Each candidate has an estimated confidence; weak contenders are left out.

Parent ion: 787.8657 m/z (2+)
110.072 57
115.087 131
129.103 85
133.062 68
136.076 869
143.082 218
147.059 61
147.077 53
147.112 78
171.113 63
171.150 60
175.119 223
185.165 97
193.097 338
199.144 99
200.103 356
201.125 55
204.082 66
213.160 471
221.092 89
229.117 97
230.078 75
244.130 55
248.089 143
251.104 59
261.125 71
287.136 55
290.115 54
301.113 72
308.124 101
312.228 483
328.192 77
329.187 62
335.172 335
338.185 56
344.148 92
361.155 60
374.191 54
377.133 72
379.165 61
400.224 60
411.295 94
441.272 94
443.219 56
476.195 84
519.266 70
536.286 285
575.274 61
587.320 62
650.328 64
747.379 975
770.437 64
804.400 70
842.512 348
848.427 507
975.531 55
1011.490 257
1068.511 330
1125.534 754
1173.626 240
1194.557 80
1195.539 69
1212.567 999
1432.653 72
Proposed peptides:
#1 AAGYSGGYTPNPTYR: 0.99
PTMs: none
Calculated mass: 1573.7161 Da
Intensity explained: 60%
Precursor neutral mass: 1573.717 Da
Cleavage: one end was not made by the enzyme
Order not fixed by the main ion series: P12-T13
Matched peaks: 115.087 a2; 136.076 imm. Y; 143.082 b2; 175.119 y1; 193.097 int. GY-28; 200.103 b3; 221.092 int. GY; 251.104 int. YS; 290.115 int. GYS-18; 308.124 int. GYS; 338.185 y2; 536.286 y4; 650.328 y5; 747.379 y6; 848.427 y7; 1011.490 y8; 1068.511 y9; 1125.534 y10; 1194.557 y11-18; 1195.539 y11-17; 1212.567 y11; 1432.653 y13

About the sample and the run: Digestion: trypsin. Tandem mass spectra were obtained on Q Exactive.